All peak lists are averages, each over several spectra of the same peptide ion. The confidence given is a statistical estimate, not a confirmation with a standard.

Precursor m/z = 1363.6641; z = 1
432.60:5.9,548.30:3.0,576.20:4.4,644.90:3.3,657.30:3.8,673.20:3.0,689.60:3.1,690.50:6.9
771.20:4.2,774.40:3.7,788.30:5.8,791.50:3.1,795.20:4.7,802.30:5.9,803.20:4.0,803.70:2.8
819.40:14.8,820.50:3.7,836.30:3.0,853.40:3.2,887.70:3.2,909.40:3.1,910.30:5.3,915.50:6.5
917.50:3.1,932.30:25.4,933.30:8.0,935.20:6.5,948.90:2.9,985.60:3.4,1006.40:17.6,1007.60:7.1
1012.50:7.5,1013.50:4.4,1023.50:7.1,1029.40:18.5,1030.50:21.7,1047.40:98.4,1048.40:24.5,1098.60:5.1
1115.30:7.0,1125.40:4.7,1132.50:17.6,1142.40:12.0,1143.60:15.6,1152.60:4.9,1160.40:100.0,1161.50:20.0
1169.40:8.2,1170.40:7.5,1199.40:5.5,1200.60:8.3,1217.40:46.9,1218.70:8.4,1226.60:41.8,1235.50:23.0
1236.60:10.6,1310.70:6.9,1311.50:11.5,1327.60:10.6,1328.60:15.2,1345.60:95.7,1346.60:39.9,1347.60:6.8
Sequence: HGYAFNELDLGK (prob. 0.99)
Mods: none | Molecular formula: C62H90N16O19 | Intensity explained: 63% | From protein: Macrodomain Ori protein (maoP, P0ADN2)
Fragment matches:
* 819.40 = b7
* 820.50 = b7 iso1
* 932.30 = b8
* 933.30 = b8 iso1
* 1006.40 = y9
* 1007.60 = y9 iso1
* 1029.40 = b9-H2O
* 1047.40 = b9
* 1048.40 = b9 iso1
* 1132.50 = a10
* 1142.40 = b10-H2O
* 1160.40 = b10
* 1161.50 = b10 iso1
* 1169.40 = y10
* 1170.40 = y10 iso1
* 1217.40 = b11
* 1226.60 = y11
* 1345.60 = precursor-H2O

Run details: The material is from Escherichia coli. Peptide fragmentation: CID. Fragment tolerance: 0.5 m/z.